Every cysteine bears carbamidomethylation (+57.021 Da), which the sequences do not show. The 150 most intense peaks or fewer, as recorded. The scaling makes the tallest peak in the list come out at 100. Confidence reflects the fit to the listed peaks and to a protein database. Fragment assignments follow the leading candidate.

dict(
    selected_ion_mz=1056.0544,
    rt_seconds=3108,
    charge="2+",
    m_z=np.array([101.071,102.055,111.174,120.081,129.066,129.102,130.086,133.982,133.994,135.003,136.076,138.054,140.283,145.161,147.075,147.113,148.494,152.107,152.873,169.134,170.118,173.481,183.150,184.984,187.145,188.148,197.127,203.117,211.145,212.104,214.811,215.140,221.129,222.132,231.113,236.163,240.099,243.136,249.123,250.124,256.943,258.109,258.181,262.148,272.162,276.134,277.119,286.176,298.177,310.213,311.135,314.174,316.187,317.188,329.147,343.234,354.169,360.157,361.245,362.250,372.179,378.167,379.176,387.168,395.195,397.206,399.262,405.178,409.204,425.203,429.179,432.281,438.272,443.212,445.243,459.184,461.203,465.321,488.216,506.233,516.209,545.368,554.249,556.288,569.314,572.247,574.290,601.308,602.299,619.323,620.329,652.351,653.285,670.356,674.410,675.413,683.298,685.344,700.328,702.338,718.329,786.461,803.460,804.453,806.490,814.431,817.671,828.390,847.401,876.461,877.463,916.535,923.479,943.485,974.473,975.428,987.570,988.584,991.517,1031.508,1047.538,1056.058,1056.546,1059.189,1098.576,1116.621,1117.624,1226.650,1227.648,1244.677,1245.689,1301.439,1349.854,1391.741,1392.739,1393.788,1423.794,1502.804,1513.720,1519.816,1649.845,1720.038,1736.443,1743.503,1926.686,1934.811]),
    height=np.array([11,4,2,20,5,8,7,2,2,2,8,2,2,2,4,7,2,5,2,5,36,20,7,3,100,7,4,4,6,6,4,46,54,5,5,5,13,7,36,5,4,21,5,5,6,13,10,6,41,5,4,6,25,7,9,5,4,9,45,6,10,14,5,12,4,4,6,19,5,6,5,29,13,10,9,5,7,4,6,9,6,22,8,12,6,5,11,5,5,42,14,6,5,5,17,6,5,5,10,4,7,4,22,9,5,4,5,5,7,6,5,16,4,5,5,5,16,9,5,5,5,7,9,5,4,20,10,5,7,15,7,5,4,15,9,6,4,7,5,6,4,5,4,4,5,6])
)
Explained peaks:
mz,ion
147.113,y1
361.245,y2
432.281,y3
545.368,y4
674.410,y5
803.460,y6
916.535,y7
987.570,y8
1116.621,y9
1244.677,y10
1391.741,y11
1519.816,y12
215.140,b2
316.187,b3
129.102,y1-H2O
130.086,y1-NH3
343.234,y2-H2O
1226.650,y10-H2O
1227.648,y10-NH3
197.127,b2-H2O
298.177,b3-H2O
445.243,b4-H2O
574.290,b5-H2O
702.338,b6-H2O
974.473,b16-NH3++
187.145,a2
1047.538,parent-NH3++
1056.058,parent++
221.129,internal-TF-CO
231.113,internal-TF-H2O
240.099,internal-EQ-H2O
243.136,internal-LE
249.123,internal-TF
258.109,internal-EQ
258.181,internal-AK[hydroxyisobutyryl]-CO
276.134,internal-QF
277.119,internal-FE
286.176,internal-AK[hydroxyisobutyryl]
311.135,internal-QEA-H2O
314.174,internal-EAL
329.147,internal-QEA
354.169,internal-LEE-H2O
360.157,internal-TFE-H2O
372.179,internal-LEE
378.167,internal-TFE
387.168,internal-FEQ-H2O
399.262,internal-LAK[hydroxyisobutyryl]
405.178,internal-FEQ
443.212,internal-EALE
101.071,Imm-Q
102.055,Imm-E
120.081,Imm-F
188.148,a2 M+1
222.132,internal-TF-CO M+1
250.124,internal-TF M+1
317.188,b3 M+1
362.250,y2 M+1
675.413,y5 M+1
1117.624,y9 M+1
1245.689,y10 M+1
1392.739,y11 M+1
Ranked matches:
1. TITFEQFQEALEELAK[hydroxyisobutyryl]K (highly likely)
Elemental formula: C96H151N21O32; Error: +5.1 ppm; Share of listed intensity explained: 62%; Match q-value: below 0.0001; Taxon: Mus musculus; Observed mass: 2110.094 Da

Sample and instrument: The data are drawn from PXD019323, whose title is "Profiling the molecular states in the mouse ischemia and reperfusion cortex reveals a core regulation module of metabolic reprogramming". organism=Mus musculus. The proteins were cleaved with trypsin. Peptides were fragmented with HCD and the spectra were recorded on Q Exactive Plus.